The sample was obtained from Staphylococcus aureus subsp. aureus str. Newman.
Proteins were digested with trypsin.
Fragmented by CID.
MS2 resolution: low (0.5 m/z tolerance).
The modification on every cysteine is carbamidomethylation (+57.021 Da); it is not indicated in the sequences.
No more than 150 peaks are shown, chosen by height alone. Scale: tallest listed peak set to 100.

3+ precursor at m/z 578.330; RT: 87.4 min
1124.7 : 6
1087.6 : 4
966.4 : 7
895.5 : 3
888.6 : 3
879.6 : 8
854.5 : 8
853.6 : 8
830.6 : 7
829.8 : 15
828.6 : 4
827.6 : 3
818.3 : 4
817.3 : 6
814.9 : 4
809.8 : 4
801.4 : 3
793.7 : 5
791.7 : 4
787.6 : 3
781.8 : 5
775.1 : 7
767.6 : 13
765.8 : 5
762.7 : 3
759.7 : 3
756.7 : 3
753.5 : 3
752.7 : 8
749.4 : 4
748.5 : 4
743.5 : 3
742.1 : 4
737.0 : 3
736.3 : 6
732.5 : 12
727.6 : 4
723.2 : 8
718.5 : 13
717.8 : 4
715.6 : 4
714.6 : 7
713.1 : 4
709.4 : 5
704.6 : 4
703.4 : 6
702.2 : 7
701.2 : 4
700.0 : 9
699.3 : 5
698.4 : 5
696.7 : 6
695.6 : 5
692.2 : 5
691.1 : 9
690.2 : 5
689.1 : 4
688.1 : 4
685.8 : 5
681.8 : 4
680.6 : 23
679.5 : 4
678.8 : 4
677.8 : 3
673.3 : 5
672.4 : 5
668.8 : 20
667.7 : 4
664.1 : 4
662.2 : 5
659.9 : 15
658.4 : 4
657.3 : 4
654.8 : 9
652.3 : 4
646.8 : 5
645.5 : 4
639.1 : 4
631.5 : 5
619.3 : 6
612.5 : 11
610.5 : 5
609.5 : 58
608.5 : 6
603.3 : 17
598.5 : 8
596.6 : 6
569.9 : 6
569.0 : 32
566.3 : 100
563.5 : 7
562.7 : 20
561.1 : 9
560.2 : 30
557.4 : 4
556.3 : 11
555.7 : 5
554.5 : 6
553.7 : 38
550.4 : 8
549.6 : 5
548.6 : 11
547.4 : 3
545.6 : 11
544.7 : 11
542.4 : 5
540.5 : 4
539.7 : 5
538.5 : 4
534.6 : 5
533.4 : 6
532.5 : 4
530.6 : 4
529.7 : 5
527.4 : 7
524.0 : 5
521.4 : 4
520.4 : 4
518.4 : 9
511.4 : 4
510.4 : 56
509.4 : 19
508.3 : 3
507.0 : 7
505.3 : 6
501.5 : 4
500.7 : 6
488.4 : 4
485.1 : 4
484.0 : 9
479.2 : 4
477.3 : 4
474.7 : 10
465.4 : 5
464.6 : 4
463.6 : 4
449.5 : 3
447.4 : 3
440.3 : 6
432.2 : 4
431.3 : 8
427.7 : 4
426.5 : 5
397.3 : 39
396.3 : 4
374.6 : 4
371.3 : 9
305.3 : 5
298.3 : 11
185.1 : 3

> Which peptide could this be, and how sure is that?
FSK(+8.01)PYTFSSAVLVIR(+10.01) 99%

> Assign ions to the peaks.
* 185.1 = y1+
* 298.3 = y2+
* 371.3 = b3+
* 397.3 = y3+
* 474.7 = b8-H2O++
* 484.0 = b8++
* 510.4 = y4+
* 511.4 = y4+ M+1
* 518.4 = b9-H2O++
* 562.7 = b10++
* 603.3 = b11-H2O++ or a5+
* 609.5 = y5+
* 610.5 = y5+ M+1
* 612.5 = b11++
* 659.9 = b12-H2O++
* 668.8 = b12++
* 680.6 = y6+
* 718.5 = b13++
* 732.5 = b6+
* 767.6 = y7+
* 854.5 = y8+
* 879.6 = b7+

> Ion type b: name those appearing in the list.
b3, b6, b7, b8, b10, b11, b12 and b13.

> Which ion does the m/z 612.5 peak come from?
The signal at m/z 612.5 is annotated b11++: the first 11 residues (FSKPYTFSSAV), charge 2+.

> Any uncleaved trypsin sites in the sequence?
Zero missed sites.